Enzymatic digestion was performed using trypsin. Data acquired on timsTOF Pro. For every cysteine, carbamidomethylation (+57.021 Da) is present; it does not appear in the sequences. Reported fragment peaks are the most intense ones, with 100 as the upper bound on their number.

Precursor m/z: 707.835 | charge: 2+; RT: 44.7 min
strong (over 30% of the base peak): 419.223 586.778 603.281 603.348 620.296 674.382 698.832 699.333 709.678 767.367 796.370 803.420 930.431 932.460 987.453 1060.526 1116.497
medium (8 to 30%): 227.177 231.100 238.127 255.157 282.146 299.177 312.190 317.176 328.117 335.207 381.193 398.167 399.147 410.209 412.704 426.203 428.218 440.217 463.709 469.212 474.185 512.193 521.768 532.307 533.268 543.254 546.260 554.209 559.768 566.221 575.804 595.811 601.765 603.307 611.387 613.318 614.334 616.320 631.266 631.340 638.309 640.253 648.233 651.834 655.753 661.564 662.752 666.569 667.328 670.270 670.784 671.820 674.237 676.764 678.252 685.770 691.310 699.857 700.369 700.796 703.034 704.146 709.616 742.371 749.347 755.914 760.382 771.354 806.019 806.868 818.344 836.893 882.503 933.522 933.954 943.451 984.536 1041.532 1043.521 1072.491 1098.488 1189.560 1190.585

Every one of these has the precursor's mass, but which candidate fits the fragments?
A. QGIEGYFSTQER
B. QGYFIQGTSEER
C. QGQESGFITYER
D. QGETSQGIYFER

A fits best. The b and y ions that match come to 7 for A, 0 for B, 0 for C and 1 for D.

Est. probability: 99%
Explained peaks: b3-NH3 = 282.15, b4-H2O = 410.21, b4 = 428.22, y4 = 533.27, y5-NH3 = 603.28, y5 = 620.30, b6-NH3 = 631.27, prec-H2O^2 = 698.83, prec-H2O^2 13C = 699.33, y6 = 767.37, y7 = 930.43, y8 = 987.45, y9-H2O = 1098.49, y9 = 1116.50